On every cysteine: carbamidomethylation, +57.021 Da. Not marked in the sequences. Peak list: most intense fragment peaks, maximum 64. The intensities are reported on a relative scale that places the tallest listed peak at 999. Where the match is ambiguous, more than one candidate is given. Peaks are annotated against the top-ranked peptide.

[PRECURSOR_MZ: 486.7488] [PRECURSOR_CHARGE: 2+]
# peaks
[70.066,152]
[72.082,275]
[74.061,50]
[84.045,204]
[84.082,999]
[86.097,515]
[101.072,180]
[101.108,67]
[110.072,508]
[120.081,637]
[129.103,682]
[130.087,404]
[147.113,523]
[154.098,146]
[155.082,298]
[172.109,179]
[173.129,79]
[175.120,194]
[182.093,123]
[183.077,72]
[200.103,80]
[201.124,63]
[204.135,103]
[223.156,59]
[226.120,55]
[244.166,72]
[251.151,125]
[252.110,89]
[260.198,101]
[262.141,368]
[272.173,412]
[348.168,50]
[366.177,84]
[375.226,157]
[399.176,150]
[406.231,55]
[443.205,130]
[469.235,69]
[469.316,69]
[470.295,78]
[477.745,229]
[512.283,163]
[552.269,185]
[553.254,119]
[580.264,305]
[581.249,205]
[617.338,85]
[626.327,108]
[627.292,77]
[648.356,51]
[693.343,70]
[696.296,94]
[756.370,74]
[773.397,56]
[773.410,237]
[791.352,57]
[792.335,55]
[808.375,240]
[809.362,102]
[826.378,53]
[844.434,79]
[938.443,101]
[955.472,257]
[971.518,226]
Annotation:
Imm-Q-NH3: 84.045
Imm-K-NH3: 84.082
Imm-L/I: 86.097
a1: 101.072
Imm-K: 101.108
Imm-H: 110.072
Imm-F: 120.081
y1-H2O: 129.103
y1-NH3: 130.087
y1: 147.113
a2: 172.109
b2-H2O: 182.093
b2-NH3: 183.077
b2: 200.103
internal-HL-CO: 223.156
internal-HL: 251.151
internal-NH: 252.110
y2: 262.141
internal-HLD: 366.177
y3: 375.226
internal-FNH: 399.176
b4-H2O: 443.205
precursor-H2O 2+: 477.745
y4: 512.283
b5-H2O: 580.264
b5-NH3: 581.249
y5: 626.327
b6-H2O: 693.343
y6-NH3: 756.370
y6: 773.397
b7-H2O: 808.375
b7-NH3: 809.362
y7: 844.434
Candidates:
  QAFNHLDK - 99%
Molecular formula: C43H65N13O13
Error: +0.6 ppm
Share of listed intensity explained: 67%
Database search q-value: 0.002
Protein: Cysteine protease YraA (yraA1, A0ABY3YVX8)
Residues: 42-49
Species: Streptomyces rimosus
Stretches of unproven order: none

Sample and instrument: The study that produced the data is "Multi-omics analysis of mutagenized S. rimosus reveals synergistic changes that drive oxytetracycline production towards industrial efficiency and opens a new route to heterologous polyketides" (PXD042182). Biological source: Streptomyces rimosus subsp. rimosus. Conditions of this sample: material: cells. Proteolysis was carried out with trypsin. Measurements were performed with Q Exactive HF as the instrument. Fragments with a clear isotope pattern were recalculated as singly charged ions.